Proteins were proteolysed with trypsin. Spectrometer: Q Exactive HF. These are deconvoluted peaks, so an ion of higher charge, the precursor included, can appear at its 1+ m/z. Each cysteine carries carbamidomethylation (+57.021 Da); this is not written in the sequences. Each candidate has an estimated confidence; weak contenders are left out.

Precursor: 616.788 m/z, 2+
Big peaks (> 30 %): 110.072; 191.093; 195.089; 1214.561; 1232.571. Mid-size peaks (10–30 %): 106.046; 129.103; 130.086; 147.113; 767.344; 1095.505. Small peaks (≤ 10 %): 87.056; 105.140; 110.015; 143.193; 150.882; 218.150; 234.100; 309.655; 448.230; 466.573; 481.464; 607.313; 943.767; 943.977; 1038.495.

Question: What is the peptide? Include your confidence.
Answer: HGGTICTSSNAK
Probability correct: 0.99
Close rivals: nothing close

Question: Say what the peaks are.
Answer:
imm(N): 87.056
imm(H): 110.072
y(1)-H2O: 129.103
y(1)-NH3: 130.086
y(1): 147.113
b(2): 195.089
y(2): 218.150
b(3)-H2O: 234.100
b(5)-H2O: 448.230
y(6): 607.313
y(7): 767.344
y(10): 1038.495
y(11): 1095.505
precursor: 1232.571

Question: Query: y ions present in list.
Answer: y1, y2, y6, y7, y10 and y11.

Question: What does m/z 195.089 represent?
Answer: Identity of m/z 195.089: b(2) - the first 2 residues (HG), charge 1+.